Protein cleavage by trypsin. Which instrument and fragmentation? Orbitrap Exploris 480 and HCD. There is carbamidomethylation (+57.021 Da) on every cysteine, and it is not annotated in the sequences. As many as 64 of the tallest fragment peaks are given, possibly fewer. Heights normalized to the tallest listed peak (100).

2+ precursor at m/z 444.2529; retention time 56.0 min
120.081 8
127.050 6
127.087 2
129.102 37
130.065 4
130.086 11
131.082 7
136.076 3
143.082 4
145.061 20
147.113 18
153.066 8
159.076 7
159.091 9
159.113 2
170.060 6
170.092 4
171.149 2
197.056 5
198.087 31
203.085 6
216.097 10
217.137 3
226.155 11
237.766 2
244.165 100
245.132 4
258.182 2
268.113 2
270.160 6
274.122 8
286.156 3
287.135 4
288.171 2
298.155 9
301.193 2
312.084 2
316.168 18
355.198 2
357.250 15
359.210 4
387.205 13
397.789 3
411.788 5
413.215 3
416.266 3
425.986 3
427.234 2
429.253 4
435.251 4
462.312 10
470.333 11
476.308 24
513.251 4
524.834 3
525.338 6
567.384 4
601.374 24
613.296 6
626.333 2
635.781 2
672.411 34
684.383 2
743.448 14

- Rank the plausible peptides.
  GSAAMLLPK - 99%

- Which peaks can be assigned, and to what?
  127.050	b2-H2O
129.102	y1-H2O
130.086	y1-NH3
131.082	internal SA-CO
143.082	internal AA
145.061	b2
147.113	y1
159.076	internal SA
198.087	b3-H2O
203.085	internal AM
216.097	b3
217.137	internal ML-CO
226.155	y2-H2O
244.165	y2
245.132	internal ML
274.122	internal AAM
287.135	b4
301.193	y5++
316.168	internal AML
357.250	y3
387.205	internal AAML
429.253	internal AMLL
435.251	prec-H2O++
470.333	y4
513.251	b6-H2O
601.374	y5
626.333	b7-H2O
672.411	y6
743.448	y7

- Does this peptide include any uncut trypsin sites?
  Zero missed sites.

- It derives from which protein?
  Forkhead box protein K1 (LOC113508737, A0A7E5X527), residues 112 to 120.